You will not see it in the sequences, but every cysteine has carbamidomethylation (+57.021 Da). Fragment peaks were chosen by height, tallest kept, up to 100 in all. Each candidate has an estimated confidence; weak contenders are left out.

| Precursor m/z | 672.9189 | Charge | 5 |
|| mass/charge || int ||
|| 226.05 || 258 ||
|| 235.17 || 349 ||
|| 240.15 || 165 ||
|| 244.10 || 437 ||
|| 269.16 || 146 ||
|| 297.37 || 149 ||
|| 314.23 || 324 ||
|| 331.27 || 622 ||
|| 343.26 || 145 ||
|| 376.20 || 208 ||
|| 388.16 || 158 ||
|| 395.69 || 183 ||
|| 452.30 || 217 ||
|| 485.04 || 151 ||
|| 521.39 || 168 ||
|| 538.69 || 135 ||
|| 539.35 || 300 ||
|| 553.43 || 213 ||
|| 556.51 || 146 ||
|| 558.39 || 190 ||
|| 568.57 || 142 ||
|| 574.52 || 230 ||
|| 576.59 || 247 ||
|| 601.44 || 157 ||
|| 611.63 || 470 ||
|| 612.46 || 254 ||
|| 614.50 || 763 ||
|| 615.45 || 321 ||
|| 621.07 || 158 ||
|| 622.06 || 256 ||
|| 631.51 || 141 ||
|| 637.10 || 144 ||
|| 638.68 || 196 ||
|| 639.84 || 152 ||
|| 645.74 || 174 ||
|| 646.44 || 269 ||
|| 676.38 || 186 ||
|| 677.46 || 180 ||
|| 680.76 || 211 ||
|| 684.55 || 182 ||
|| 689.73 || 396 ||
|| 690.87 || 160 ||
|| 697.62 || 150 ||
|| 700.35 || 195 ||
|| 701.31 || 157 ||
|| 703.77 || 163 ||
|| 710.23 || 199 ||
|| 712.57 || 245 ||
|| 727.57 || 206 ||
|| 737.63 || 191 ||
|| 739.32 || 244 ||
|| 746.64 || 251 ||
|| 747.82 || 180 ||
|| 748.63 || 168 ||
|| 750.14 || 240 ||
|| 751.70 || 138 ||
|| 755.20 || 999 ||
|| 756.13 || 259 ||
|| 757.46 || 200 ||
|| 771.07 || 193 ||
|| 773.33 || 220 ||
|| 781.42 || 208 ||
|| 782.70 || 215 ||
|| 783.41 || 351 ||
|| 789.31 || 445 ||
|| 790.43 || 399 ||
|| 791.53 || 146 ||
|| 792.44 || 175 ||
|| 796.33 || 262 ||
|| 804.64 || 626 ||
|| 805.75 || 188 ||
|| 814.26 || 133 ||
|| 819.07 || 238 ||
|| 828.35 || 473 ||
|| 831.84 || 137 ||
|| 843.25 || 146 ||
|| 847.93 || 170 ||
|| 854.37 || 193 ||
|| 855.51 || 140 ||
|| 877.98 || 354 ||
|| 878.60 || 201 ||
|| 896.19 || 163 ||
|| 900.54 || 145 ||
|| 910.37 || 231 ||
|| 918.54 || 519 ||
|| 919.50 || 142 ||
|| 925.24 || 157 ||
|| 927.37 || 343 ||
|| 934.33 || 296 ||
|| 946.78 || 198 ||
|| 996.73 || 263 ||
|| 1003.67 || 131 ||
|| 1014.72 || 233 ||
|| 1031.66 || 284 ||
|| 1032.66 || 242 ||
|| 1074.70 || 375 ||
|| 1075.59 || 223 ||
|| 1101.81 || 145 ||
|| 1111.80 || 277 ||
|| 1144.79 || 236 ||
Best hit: VDKSSWQRGDTYACVVMHEALHNHYTQK, confident
Modified residues: only the fixed ones | Calculated mass: 3359.5564 Da | Precursor mass error: +0.5 ppm | Intensity explained: 17% | Bond coverage: 11 of 27 | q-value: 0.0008 | Measured neutral mass: 3359.558 Da
Peak identities: 343.26: b3; 376.20: y3; 539.35: y4; 676.38: y5; 712.57: b12++; 755.20: y12++; 804.64: y13++; 828.35: b14++; 927.37: y7 or b16++; 934.33: y15++; 1101.81: y18++; 1111.80: y9

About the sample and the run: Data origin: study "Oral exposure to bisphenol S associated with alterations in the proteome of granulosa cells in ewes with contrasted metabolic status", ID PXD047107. The sample is from Ovis aries. Sample details: strain: Ile-de-France; material: granulosa cells from preovulatory follicles; fraction: gel band 2. The protein sample was treated with trypsin for digestion. Source instrument: LTQ Orbitrap Velos. Fragments were measured at unit resolution, so match them within 0.5 m/z.